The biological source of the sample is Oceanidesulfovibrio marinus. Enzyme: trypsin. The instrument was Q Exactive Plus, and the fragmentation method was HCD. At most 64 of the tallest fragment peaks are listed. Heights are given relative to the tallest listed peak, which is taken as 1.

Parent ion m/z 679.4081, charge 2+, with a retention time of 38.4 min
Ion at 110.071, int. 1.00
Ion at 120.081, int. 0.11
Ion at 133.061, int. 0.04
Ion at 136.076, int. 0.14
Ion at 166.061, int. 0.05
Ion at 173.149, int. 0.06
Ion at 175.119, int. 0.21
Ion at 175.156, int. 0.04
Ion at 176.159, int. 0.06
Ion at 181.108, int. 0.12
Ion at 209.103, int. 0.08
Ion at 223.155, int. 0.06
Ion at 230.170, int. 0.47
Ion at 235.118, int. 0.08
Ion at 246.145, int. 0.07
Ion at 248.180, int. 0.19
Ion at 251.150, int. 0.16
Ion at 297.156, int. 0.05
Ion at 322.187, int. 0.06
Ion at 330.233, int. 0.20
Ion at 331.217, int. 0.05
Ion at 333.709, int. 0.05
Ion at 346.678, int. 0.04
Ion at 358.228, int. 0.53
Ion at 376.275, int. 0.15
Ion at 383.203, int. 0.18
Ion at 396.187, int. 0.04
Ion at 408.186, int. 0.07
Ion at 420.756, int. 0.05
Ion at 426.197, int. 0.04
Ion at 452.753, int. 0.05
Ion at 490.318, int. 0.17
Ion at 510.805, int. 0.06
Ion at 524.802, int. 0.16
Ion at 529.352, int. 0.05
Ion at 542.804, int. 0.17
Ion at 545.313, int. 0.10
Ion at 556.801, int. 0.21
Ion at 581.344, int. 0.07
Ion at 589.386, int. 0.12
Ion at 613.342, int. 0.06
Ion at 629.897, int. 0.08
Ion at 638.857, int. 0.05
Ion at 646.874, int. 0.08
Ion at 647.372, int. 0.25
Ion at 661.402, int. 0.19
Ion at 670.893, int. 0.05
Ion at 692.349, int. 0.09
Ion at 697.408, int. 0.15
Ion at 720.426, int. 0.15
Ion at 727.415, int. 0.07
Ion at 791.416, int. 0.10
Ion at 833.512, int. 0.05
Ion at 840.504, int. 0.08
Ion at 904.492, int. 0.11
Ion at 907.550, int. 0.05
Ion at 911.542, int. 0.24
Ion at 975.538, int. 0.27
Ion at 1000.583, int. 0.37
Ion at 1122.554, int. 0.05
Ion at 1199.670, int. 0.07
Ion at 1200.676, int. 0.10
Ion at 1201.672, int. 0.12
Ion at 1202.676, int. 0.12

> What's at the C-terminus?
R, arginine.

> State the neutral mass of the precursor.
The calculation (m/z − 1.00728) × 2 returns 1356.802 Da.

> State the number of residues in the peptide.
It contains 9 residues.

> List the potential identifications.
#1 (tmt)-QPIEPLYLR: 0.95

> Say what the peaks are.
| m/z | ion |
|---|---|
| 175.12 | y1 |
| 661.40 | y5 |
| 1000.58 | y8 |
| 358.23 | b1 |
| 697.41 | b4 |
| 907.55 | b6 |
| 330.23 | a1 |
| 670.89 | p-NH3^2+ |
| 136.08 | Imm-Y |
| 230.17 | cleaved tag |

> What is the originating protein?
tRNA (Adenosine(37)-N6)-threonylcarbamoyltransferase complex dimerization subunit type 1 TsaB (tsaB, A0ABX6NEX6), residues 236 to 244.

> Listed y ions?
y1, y5 and y8.